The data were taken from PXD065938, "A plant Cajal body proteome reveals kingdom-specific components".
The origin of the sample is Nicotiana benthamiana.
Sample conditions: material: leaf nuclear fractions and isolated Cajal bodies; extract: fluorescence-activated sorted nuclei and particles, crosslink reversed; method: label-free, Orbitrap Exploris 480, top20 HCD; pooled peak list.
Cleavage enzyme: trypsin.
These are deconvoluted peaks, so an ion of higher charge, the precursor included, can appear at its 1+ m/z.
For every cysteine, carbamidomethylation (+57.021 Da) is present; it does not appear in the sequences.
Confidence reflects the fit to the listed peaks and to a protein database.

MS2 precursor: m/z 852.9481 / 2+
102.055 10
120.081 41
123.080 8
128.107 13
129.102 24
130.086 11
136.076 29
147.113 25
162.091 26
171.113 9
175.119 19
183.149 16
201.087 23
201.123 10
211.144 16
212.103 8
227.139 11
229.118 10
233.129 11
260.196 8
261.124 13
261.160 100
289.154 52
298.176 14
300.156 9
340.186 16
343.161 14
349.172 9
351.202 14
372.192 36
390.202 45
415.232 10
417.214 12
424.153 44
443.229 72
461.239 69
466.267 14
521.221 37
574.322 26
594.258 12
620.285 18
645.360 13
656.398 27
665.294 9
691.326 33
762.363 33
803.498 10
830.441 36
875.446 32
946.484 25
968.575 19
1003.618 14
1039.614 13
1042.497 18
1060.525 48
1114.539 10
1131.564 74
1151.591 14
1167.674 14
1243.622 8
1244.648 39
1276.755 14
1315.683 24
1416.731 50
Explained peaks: {"261.160": "a2", "1131.564": "y12", "443.229": "b4-H2O", "461.239": "b4", "289.154": "b2", "1416.731": "y15", "1060.525": "y11", "390.202": "b3", "1244.648": "y13", "521.221": "y5", "372.192": "b3-H2O", "830.441": "b8", "691.326": "y7", "762.363": "y8", "875.446": "y9", "136.076": "immonium Y", "574.322": "b5", "946.484": "y10", "147.113": "y1", "1315.683": "y14", "129.102": "y1-H2O", "620.285": "y6", "343.161": "internal AVGD", "645.360": "b6", "130.086": "y1-NH3", "1114.539": "y12-NH3", "349.172": "y3", "171.113": "internal AV"}
Assignment: (+26.02)-VYTAIANALAAVGDSDK (85%); alternatively another sequence or form (15%)
Protein match: KH domain-containing protein At4g18375 (LOC107814867, A0A1S4C453); Neutral mass: 1703.882 Da; Residues the ladder does not order: V1-Y2, G13-D14, S15-D16